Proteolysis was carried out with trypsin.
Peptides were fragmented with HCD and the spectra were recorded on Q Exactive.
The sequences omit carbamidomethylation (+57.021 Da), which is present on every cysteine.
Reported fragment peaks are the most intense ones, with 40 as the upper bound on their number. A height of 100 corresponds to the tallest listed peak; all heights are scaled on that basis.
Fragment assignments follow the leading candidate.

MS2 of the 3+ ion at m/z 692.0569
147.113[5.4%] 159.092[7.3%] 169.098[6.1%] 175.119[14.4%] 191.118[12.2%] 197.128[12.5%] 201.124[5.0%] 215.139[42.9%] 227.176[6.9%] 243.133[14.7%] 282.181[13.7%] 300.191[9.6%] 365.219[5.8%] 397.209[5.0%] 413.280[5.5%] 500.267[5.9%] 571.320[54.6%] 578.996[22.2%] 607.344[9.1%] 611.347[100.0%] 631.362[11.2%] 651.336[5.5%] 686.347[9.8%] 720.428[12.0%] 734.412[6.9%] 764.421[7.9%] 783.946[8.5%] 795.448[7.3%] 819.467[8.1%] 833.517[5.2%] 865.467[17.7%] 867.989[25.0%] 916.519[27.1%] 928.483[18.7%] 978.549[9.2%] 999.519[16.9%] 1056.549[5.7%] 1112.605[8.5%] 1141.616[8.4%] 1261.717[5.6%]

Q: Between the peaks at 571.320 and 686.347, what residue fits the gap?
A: Observed difference: 115.027. Matching residue: aspartate (D). Residue mass: 115.027.

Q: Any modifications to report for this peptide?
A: Negative.

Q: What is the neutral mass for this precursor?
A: Computed: 2073.149 Da. Method: (m/z − 1.00728) × 3.

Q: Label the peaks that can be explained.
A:
175.119 → y_1
571.320 → y_5
686.347 → y_6
928.483 → y_9
999.519 → y_10
500.267 → y_10++
1112.605 → y_11
734.412 → y_14++
783.946 → y_15++
819.467 → y_16++
867.989 → y_17++
578.996 → y_17+++
916.519 → y_18++
611.347 → y_18+++
243.133 → b_2
607.344 → b_6
215.139 → a_2
169.098 → int. PA
227.176 → int. LL
282.181 → int. PLA
365.219 → int. PPAV
397.209 → int. PAVE

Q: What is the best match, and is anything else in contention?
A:
1) ELPPAVELLLAGGKDPLADR, probability 99%